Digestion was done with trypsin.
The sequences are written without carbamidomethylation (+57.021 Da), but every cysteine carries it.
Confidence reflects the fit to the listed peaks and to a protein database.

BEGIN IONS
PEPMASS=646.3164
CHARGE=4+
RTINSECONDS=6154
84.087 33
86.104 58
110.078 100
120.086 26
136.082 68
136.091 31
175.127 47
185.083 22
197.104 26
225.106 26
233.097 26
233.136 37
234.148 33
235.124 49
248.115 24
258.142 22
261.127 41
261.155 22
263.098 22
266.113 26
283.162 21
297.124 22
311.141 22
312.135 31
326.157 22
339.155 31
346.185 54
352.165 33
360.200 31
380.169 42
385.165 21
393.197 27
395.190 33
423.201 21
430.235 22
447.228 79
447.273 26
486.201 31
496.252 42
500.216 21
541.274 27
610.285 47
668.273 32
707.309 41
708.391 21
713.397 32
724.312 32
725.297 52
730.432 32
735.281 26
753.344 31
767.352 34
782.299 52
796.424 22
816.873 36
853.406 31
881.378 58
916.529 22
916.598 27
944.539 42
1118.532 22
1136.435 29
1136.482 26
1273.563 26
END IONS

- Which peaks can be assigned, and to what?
  346.185 y3; 447.228 y4; 610.285 y5; 724.312 y6; 297.124 b4; 668.273 b7; 725.297 b8; 782.299 b9; 881.378 b10; 1136.482 b13; 1273.563 b14; 767.352 b16++; 816.873 b17++; 707.309 b8-H2O; 1118.532 b13-H2O

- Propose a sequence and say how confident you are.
  [-17.0265]-QGGAFSHGGVPSAHPYVLLNYTGNR (confident)